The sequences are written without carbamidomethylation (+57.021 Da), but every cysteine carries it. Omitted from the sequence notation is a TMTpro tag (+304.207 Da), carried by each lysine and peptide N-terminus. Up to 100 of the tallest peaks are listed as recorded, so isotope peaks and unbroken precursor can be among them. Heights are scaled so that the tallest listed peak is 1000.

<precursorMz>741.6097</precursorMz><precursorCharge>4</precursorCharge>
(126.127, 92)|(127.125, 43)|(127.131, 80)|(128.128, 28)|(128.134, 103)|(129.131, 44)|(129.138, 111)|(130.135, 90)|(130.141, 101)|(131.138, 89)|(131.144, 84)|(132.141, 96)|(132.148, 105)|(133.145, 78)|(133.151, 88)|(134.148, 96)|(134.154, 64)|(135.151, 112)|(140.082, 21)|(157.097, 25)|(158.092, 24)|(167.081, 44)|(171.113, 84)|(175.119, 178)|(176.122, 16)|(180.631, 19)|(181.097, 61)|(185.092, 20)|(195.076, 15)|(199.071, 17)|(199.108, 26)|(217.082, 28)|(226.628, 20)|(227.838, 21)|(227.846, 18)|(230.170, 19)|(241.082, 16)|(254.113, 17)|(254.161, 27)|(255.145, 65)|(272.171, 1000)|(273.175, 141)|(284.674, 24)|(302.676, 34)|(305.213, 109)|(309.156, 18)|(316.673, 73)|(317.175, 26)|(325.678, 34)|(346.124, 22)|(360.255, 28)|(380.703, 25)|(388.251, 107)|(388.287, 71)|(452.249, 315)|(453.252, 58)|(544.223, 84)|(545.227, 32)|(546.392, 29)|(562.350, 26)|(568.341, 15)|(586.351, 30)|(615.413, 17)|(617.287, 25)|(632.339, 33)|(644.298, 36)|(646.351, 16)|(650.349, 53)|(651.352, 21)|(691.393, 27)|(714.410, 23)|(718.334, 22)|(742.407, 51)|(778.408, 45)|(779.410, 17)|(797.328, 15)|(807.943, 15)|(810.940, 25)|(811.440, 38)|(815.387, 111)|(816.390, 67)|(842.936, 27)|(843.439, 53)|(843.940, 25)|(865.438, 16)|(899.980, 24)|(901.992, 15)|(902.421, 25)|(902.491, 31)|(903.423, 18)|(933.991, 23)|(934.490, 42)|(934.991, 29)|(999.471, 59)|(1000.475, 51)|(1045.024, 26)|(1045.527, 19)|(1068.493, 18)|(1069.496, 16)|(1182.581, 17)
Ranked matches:
1. M[Oxidation]PTQSEEEKLS[Phospho]PSPTTEDPR	very high, 99%
Chemical formula: C109[13C]14H202N27[15N]4O48PS; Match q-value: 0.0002; Protein's organism: Homo sapiens; Precursor neutral mass: 2962.410 Da
Ions assigned:
ion	m/z
y1	175.119
y2	272.171
y5	617.287
y6	718.334
y7	815.387
y8	902.421
y9	999.471
b1	452.249
b3	650.349
b4	778.408
b5	865.438
b9^2	842.936
y1-NH3	158.092
y2-H2O	254.161
y2-NH3	255.145
y10-H3PO4	1068.493
b3-CH4SO	586.351
b3-H2O	632.339
b4-CH4SO	714.410
b11-H3PO4^2	933.991
int(PS-CO)	157.097
int(PS-H2O)	167.081
int(PT-CO)	171.113
int(PT-H2O)	181.097
int(PS)	185.092
int(SE-H2O)	199.071
int(PT)	199.108
int(SE)	217.082
int(SEE)	346.124
int(PTTED)	544.223
int(KL)	546.392
int(EK)	562.350
int(EEK)	691.393
cleaved tag	305.213
reporter ion	126.127
reporter ion	127.125
reporter ion	127.131
reporter ion	128.128
reporter ion	128.134
reporter ion	129.131
reporter ion	129.138
reporter ion	130.135
reporter ion	130.141
reporter ion	131.138
reporter ion	131.144
reporter ion	132.141
reporter ion	132.148
reporter ion	133.145
reporter ion	133.151
reporter ion	134.148
reporter ion	134.154
reporter ion	135.151
y1+i	176.122
y2+i	273.175
b1+i	453.252
int(PTTED)+i	545.227
b3+i	651.352
b4+i	779.410
y7+i	816.390
b9^2+i	843.439
b9^2+2i	843.940
y8+i	903.423
b11-H3PO4^2+i	934.490
b11-H3PO4^2+2i	934.991
y9+i	1000.475
y10-H3PO4+i	1069.496

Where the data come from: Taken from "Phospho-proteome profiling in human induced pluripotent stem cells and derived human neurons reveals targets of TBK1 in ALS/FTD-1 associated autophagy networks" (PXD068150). The biological source of the sample is Homo sapiens. Conditions of this sample: method: TMTpro 18-plex, Orbitrap HCD MS2. Proteolytic enzyme: trypsin. The spectra were recorded with HCD fragmentation.